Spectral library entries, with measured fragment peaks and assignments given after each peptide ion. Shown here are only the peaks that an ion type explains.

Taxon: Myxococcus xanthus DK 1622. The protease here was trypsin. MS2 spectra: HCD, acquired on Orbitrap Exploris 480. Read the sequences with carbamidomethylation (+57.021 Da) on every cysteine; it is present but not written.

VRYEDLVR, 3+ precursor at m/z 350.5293
256.177 37 (b2)
265.118 10 (YE-CO internal)
274.187 100 (y2)
274.645 4 (b4²⁺)
293.114 4 (YE internal)
332.158 5 (b5²⁺)
387.272 47 (y3)
391.243 7 (a3)
408.141 4 (YED internal)
419.240 15 (b3)
449.213 7 (RYE internal)
466.750 23 (y7-H2O²⁺)
475.756 29 (y7²⁺)
484.288 4 (y4-H2O)
502.298 40 (y4)
520.287 9 (a4)
548.284 18 (b4)
564.242 8 (RYED internal)
613.332 7 (y5-H2O)
631.340 5 (y5)
645.298 10 (b5-H2O)
663.309 57 (b5)
758.380 3 (b6-H2O)
776.401 4 (b6)
Match confidence: 99%

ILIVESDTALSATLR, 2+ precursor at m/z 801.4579
326.246 6 (LIV internal)
340.260 42 (b3)
342.202 12 (IVE internal)
389.255 6 (y3)
439.330 6 (b4)
443.256 7 (y4-NH3)
455.286 13 (LIVE internal)
460.291 7 (y4)
547.319 23 (y5)
660.403 16 (y6)
731.440 16 (y7)
832.490 20 (y8)
947.514 22 (y9)
1034.547 68 (y10)
1145.581 9 (y11-H2O)
1163.589 100 (y11)
1262.660 78 (y12)
1375.740 32 (y13)
Match confidence: 99%

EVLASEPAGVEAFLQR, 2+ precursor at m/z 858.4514
324.191 15 (b3-H2O)
342.203 17 (b3)
385.245 2 (a4)
395.229 7 (b4-H2O)
413.240 9 (b4)
416.265 4 (y3)
482.262 4 (b5-H2O)
500.277 3 (b5)
544.299 15 (y10²⁺)
563.335 4 (y4)
611.306 8 (b6-H2O)
629.322 4 (b6)
634.364 7 (y5)
763.407 10 (y6)
862.488 3 (y7)
919.499 10 (y8)
990.537 6 (y9)
1087.589 100 (y10)
1216.634 14 (y11)
1303.666 26 (y12)
1374.699 14 (y13)
Match confidence: 99%